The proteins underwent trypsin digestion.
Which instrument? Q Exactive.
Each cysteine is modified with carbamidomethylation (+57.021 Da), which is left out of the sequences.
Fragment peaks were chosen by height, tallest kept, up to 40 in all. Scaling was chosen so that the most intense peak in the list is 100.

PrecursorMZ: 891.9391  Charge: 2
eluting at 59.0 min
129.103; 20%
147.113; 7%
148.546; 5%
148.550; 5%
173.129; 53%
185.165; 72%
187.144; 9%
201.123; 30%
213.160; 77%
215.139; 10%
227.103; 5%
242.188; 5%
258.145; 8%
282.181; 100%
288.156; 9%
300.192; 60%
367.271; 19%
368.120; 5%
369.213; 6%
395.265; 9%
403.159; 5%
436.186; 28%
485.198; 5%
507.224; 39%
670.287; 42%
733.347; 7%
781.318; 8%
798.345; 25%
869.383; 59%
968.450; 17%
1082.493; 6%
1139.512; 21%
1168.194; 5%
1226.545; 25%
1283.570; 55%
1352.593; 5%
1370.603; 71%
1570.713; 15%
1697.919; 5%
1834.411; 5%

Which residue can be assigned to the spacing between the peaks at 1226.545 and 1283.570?
Peak-to-peak difference 57.025; matches glycine (G), residue mass 57.021.

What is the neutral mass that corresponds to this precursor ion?
1781.864 Da, found by subtracting 1.00728 from the m/z and multiplying the difference by 2.

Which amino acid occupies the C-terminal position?
Lysine (K).

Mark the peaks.
147.113,y1+
436.186,y3+
507.224,y4+
670.287,y5+
798.345,y6+
869.383,y7+
968.450,y8+
1082.493,y9+
1139.512,y10+
1226.545,y11+
1283.570,y12+
1370.603,y13+
1570.713,y15+
213.160,b2+
300.192,b3+
129.103,y1-H2O+
258.145,y2-H2O+
781.318,y6-NH3+
1352.593,y13-H2O+
733.347,y14-H2O++
282.181,b3-H2O+
395.265,b4-H2O+
185.165,a2+
173.129,internal SI-CO
201.123,internal SI
288.156,internal SIS

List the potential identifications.
1. LVSISGSGNVAQYACEK (prob. 0.99)

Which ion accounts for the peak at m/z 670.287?
m/z 670.287 is assigned as y5+, that is, the last 5 residues (YACEK), charge 1+.

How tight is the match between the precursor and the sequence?
m/z calculated: 891.9382. Resulting error: +1.0 ppm.

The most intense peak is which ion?
Assignment for m/z 282.181: b3-H2O+, i.e. the first 3 residues (LVS), charge 1+ after loss of water.